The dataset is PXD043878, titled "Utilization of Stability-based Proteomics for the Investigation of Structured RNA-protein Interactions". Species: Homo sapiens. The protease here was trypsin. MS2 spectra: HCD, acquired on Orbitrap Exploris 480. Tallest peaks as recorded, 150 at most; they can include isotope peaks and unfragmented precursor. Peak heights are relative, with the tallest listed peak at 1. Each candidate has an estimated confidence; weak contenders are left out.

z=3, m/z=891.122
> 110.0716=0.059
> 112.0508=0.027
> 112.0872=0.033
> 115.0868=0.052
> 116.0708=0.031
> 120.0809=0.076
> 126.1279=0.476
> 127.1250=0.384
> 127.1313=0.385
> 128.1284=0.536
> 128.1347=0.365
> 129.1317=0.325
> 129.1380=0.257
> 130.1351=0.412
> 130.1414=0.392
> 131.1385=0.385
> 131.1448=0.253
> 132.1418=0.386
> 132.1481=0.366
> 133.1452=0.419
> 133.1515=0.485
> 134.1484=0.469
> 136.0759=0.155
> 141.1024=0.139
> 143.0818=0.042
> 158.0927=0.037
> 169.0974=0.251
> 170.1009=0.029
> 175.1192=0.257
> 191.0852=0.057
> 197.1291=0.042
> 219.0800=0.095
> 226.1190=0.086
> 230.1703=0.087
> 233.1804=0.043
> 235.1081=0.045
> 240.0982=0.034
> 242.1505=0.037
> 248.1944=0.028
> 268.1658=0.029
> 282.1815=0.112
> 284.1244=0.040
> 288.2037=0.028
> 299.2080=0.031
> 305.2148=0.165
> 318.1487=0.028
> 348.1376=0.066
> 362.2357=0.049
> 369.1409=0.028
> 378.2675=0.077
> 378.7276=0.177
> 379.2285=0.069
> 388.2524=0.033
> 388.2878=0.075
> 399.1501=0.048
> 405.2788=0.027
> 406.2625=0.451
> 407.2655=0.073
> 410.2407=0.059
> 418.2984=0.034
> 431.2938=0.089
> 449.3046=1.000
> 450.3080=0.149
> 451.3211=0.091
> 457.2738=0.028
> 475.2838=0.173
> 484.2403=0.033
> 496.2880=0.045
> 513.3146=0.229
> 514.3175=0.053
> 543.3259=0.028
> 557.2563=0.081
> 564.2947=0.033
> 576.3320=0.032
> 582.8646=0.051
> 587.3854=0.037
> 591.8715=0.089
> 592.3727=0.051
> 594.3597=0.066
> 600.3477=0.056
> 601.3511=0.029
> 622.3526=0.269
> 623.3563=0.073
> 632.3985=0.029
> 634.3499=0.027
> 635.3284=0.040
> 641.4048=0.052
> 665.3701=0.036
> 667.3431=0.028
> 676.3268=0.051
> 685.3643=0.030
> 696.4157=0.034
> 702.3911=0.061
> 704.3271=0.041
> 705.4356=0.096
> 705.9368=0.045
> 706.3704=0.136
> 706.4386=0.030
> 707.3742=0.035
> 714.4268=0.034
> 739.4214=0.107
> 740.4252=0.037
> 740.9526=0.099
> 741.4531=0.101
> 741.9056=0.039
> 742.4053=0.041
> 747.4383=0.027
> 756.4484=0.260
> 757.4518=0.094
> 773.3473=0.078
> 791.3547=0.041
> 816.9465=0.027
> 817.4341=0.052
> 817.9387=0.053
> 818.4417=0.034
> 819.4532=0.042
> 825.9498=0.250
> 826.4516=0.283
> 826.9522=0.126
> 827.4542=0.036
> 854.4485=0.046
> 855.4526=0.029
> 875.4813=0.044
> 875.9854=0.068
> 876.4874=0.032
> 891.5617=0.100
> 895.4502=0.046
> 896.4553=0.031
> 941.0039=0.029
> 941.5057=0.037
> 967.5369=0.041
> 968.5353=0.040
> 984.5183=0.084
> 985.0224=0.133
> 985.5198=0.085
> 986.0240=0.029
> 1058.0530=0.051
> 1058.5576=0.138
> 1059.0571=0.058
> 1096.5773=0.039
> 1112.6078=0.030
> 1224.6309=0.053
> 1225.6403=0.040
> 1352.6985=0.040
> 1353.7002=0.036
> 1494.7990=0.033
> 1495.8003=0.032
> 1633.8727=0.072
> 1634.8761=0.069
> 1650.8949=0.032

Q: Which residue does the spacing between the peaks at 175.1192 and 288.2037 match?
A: Delta = 113.0845; match: leucine or isoleucine (L/I) (residue mass 113.0841).

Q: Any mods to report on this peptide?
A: Yes, this peptide carries a TMTpro tag on the N-terminus and trioxidation on C2.

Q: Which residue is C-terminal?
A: Arginine [R].

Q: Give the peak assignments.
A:
- y(1) +R, 175.1192
- y(2) +L, 288.2037
- y(4) +PQ, 513.3146
- y(6) +SR, 756.4484
- y(6)²⁺, 378.7276
- y(11)²⁺, 685.3643
- y(12)²⁺ +L, 741.9056
- y(14) +PA, 1650.8949
- y(14)²⁺, 825.9498
- y(15)²⁺ +V, 875.4813
- y(16)²⁺ +M, 941.0039
- y(17)²⁺ +S, 984.5183
- y(18)²⁺ +F, 1058.0530
- b(1) +(+304.21)-T, 406.2625
- b(2) +C(+47.98), 557.2563
- b(3) +F, 704.3271
- b(4) +S, 791.3547
- y(1)-NH3, 158.0927
- y(4)-NH3, 496.2880
- y(6)-NH3, 739.4214
- y(7)-NH3, 854.4485
- y(8)-NH3, 967.5369
- y(9)-NH3, 1096.5773
- y(10)-NH3, 1224.6309
- y(11)-NH3, 1352.6985
- y(14)-NH3, 1633.8727
- y(14)-H2O²⁺, 816.9465
- y(14)-NH3²⁺, 817.4341
- b(4)-H2O, 773.3473
- a(1), 378.2675
- a(3), 676.3268
- internal-VPA, 268.1658
- internal-PAL, 282.1815
- internal-SMV, 318.1487
- internal-PALQ, 410.2407
- internal-PALQQE, 667.3431
- imm. R-NH3, 112.0872
- imm. F, 120.0809
- tag ion, 305.2148
- reporter, 126.1279
- reporter, 127.1250
- reporter, 127.1313
- reporter, 128.1284
- reporter, 128.1347
- reporter, 129.1317
- reporter, 129.1380
- reporter, 130.1351
- reporter, 130.1414
- reporter, 131.1385
- reporter, 131.1448
- reporter, 132.1418
- reporter, 132.1481
- reporter, 133.1452
- reporter, 133.1515
- reporter, 134.1484
- y(6)²⁺+i, 379.2285
- b(1)+i, 407.2655
- y(4)+i, 514.3175
- y(6)-NH3+i, 740.4252
- y(12)²⁺+i, 742.4053
- y(6)+i, 757.4518
- y(14)-NH3²⁺+i, 817.9387
- y(14)-NH3²⁺+2i, 818.4417
- y(14)²⁺+i, 826.4516
- y(14)²⁺+2i, 826.9522
- y(14)²⁺+3i, 827.4542
- y(7)-NH3+i, 855.4526
- y(15)²⁺+i, 875.9854
- y(15)²⁺+2i, 876.4874
- y(16)²⁺+i, 941.5057
- y(8)-NH3+i, 968.5353
- y(17)²⁺+i, 985.0224
- y(17)²⁺+2i, 985.5198
- y(17)²⁺+3i, 986.0240
- y(10)-NH3+i, 1225.6403
- y(11)-NH3+i, 1353.7002
- y(14)-NH3+i, 1634.8761

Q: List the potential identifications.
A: (+304.21)-TC(+47.98)FSMVPALQQELDSRPQLR - highly likely, 90%

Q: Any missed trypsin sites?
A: No.

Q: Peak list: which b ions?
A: b1, b2, b3 and b4.